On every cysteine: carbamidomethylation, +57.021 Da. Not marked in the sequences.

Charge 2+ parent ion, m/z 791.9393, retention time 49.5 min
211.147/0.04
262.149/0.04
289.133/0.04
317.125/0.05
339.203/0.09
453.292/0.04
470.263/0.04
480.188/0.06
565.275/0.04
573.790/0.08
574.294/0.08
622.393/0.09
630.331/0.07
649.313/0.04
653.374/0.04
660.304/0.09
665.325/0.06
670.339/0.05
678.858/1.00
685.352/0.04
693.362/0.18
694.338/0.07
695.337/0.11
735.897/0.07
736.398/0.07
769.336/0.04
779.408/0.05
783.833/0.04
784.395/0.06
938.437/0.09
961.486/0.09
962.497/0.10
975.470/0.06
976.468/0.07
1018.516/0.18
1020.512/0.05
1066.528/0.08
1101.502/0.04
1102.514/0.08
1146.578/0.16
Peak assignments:
m/z 262.149: y2
m/z 694.338: y6
m/z 961.486: y9
m/z 1018.516: y10
m/z 1146.578: y11
m/z 573.790: y11(2+)
m/z 630.331: y12(2+)
m/z 678.858: y13(2+)
m/z 622.393: b6
m/z 565.275: y11-NH3(2+)
m/z 670.339: y13-NH3(2+)
m/z 339.203: int PLQ
m/z 470.263: int PGLTT
m/z 574.294: y11(2+) iso1
m/z 962.497: y9 iso1
Proposed peptide: IIPLQGPGLTTTESR, confident
Error: -5.4 ppm; Share of listed intensity explained: 58%; Cleavages seen: 7 of 14; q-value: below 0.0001; Protein: Lysosomal alpha-glucosidase (GAA, P10253); Taxon: Homo sapiens; Order not fixed by the main ion series: P7-L9, T10-E13, S14-R15

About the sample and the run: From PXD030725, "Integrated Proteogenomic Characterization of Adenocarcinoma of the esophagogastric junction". Source organism: Homo sapiens. The sample: material: esophagogastric junction tissue. The digest was prepared with trypsin. The spectra were recorded on autoflex.